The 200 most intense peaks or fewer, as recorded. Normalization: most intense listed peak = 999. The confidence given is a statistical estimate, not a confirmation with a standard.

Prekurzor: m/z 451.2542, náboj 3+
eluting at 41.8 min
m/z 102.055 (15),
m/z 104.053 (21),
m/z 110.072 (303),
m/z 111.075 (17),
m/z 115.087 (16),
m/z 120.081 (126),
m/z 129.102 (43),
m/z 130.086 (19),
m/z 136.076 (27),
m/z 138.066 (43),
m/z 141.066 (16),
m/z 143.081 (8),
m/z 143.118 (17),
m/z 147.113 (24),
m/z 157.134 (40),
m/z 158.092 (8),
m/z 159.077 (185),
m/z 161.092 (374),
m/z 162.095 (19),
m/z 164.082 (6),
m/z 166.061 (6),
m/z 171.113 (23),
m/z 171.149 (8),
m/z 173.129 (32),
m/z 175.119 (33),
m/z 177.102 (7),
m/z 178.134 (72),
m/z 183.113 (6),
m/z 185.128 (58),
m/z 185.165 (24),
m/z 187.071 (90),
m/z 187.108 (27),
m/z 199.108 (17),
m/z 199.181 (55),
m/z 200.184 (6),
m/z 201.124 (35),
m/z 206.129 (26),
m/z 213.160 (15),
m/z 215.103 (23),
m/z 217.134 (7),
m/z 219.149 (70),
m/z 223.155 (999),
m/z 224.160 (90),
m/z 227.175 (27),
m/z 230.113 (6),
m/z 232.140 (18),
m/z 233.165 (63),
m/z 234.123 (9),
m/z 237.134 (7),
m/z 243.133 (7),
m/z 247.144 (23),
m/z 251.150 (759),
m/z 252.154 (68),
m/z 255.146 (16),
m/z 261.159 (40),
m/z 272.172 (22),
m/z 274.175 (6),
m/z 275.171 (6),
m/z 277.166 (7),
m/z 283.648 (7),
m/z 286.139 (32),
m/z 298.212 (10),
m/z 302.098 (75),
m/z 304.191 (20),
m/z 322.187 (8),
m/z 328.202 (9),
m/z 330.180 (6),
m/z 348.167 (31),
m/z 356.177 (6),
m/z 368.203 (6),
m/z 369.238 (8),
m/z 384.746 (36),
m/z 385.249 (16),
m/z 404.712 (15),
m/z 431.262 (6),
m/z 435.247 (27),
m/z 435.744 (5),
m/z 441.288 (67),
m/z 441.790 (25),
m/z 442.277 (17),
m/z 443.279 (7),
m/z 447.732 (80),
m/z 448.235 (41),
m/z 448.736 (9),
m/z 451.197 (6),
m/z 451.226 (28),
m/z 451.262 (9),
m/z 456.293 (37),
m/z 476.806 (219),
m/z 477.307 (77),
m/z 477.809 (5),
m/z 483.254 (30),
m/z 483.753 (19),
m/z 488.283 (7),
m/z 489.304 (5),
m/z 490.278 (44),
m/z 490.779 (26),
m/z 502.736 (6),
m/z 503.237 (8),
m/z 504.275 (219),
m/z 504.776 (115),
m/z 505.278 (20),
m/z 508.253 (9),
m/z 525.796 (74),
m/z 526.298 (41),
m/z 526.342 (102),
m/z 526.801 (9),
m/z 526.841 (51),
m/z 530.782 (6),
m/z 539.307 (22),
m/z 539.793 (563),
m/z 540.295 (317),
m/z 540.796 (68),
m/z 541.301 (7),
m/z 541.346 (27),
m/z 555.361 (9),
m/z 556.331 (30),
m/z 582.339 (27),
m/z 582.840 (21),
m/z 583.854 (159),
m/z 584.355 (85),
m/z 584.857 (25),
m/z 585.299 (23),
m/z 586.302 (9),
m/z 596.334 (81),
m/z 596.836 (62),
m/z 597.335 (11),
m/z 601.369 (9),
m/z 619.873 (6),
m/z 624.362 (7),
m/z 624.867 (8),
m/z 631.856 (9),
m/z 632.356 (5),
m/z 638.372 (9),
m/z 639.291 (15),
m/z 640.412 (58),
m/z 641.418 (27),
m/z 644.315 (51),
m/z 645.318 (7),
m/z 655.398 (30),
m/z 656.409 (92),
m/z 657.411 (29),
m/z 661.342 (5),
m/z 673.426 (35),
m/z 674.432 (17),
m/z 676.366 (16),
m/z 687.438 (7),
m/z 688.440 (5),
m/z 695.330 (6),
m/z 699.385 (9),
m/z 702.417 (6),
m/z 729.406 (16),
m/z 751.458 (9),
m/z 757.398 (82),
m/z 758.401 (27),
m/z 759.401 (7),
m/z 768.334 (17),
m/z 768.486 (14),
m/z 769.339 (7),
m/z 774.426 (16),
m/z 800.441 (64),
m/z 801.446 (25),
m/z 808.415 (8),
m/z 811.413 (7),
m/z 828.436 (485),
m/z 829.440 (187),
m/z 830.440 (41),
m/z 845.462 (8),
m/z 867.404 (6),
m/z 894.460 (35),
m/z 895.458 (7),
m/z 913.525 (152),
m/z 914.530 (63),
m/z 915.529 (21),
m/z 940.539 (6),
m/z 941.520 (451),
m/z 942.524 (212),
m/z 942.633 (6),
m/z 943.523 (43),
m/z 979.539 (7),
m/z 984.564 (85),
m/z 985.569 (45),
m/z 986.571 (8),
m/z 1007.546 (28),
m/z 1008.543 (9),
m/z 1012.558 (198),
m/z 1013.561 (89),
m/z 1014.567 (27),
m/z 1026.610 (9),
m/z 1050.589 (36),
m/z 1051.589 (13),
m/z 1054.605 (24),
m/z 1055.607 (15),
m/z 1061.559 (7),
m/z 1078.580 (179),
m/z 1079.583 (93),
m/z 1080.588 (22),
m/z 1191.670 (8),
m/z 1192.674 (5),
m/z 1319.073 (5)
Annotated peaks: {"102.055": "E immonium", "110.072": "H immonium", "111.075": "H immonium isotope", "120.081": "F immonium", "143.081": "y2-18", "157.134": "internal-LA-28", "161.092": "y2", "162.095": "y2 isotope", "185.128": "internal-LA", "223.155": "a2", "224.160": "a2 isotope", "243.133": "internal-EL", "251.150": "b2", "252.154": "b2 isotope", "274.175": "y3", "298.212": "internal-LAL", "368.203": "internal-PNR", "447.732": "b7^2+", "448.235": "b7^2+ isotope", "448.736": "b7^2+ 2nd isotope", "504.275": "b8^2+", "504.776": "b8^2+ isotope", "505.278": "b8^2+ 2nd isotope", "539.793": "b9^2+", "540.295": "b9^2+ isotope", "540.796": "b9^2+ 2nd isotope", "541.301": "b9^2+ 3rd isotope", "596.334": "b10^2+", "596.836": "b10^2+ isotope", "597.335": "b10^2+ 2nd isotope", "631.856": "b11^2+", "632.356": "b11^2+ isotope", "644.315": "internal-PNRFE", "645.318": "internal-PNRFE isotope", "757.398": "internal-PNRFEL", "758.401": "internal-PNRFEL isotope", "759.401": "internal-PNRFEL 2nd isotope", "894.460": "b7", "895.458": "b7 isotope", "1007.546": "b8", "1008.543": "b8 isotope", "1050.589": "a9", "1051.589": "a9 isotope", "1061.559": "b9-17", "1078.580": "b9", "1079.583": "b9 isotope", "1080.588": "b9 2nd isotope", "1191.670": "b10", "1192.674": "b10 isotope"}
Top candidate: HIPNRFELALAA
Confidence: possible
Lower-ranked matches: n/a
Measured neutral mass: 1350.741 Da

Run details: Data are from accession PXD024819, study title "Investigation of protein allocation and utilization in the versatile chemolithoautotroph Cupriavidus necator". The sample was prepared from Cupriavidus necator H16. Conditions of this sample: strain: H16 (DSM 428); genome: GCA_000009285.2; material: whole cells; setting: chemostat steady state; medium: minimal medium, ammonium limitation (fructose carbon source); dilution rate: 0.20 per hour. The proteins had been digested by trypsin. These are HCD spectra acquired on Q Exactive HF.